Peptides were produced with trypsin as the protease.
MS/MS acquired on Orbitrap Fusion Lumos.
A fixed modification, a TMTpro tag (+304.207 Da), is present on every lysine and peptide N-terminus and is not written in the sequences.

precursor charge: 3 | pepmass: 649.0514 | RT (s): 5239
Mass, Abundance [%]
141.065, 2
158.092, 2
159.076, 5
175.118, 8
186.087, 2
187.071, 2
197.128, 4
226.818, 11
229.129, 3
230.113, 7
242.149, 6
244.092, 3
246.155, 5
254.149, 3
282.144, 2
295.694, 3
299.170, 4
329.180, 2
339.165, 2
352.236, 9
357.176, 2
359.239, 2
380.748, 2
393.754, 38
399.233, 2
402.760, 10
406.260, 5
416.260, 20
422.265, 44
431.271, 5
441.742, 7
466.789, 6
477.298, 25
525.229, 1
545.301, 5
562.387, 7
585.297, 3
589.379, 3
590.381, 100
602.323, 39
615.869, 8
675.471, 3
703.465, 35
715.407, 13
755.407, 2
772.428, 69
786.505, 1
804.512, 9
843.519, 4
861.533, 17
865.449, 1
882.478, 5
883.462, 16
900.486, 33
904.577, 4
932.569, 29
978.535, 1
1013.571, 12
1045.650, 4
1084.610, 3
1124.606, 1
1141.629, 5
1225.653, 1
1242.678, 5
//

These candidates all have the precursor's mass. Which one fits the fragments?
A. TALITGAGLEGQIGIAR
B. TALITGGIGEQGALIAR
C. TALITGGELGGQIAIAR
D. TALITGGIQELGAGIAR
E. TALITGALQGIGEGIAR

TALITGALQGIGEGIAR, option E. For the b and y ions, the match counts are 15 for A, 12 for B, 12 for C, 13 for D and 21 for E.

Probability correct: 99%
Assigned peaks:
mz,ion
175.118,y1
246.155,y2
359.239,y3
416.260,y4
545.301,y5
602.323,y6
715.407,y7
772.428,y8
900.486,y9
1013.571,y10
1084.610,y11
1141.629,y12
1242.678,y13
406.260,b1
477.298,b2
590.381,b3
703.465,b4
804.512,b5
861.533,b6
932.569,b7
1045.650,b8
158.092,y1-NH3
229.129,y2-NH3
399.233,y4-NH3
585.297,y6-NH3
755.407,y8-NH3
882.478,y9-H2O
883.462,y9-NH3
441.742,y9-H2O 2+
1124.606,y12-NH3
1225.653,y13-NH3
786.505,b5-H2O
843.519,b6-H2O
562.387,a3
675.471,a4
904.577,a7
141.065,int(TG-H2O)
159.076,int(TG)
186.087,int(QG)
187.071,int(GE)
230.113,int(TGA)
242.149,int(LQ)
244.092,int(GEG)
299.170,int(LQG)
357.176,int(GIGE)